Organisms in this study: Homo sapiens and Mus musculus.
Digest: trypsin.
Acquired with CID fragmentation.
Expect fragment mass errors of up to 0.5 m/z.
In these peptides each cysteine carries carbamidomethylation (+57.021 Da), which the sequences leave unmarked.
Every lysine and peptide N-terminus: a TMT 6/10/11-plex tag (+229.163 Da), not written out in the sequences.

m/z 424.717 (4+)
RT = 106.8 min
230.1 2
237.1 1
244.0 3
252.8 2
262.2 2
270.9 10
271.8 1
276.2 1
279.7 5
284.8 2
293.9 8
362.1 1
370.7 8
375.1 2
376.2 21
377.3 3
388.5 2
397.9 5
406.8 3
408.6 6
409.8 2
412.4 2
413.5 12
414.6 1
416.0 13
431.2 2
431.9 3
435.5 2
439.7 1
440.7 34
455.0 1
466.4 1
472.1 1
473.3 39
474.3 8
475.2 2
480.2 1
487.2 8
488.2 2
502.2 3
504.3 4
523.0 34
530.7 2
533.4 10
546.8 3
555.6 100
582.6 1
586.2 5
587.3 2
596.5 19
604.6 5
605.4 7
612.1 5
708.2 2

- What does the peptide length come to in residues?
  10 residues in total.

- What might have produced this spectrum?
  NEIM[Oxidation]HSSEM[Oxidation]K
ID confidence: good, 85%
Alternatives: another sequence or form (speculative, 15%)

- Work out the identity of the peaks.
  376.2 = y1; 377.3 = y1 iso1; 413.5 = y5++; 473.3 = b2; 474.3 = b2 iso1; 523.0 = y2 or b7++; 555.6 = y7++; 586.2 = b3

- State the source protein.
  Uncharacterized protein CXorf38 (CXorf38, Q8TB03, Homo sapiens), residues 163 to 172; it is shared, with other genes numbering 1.

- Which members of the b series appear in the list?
  b2 and b3.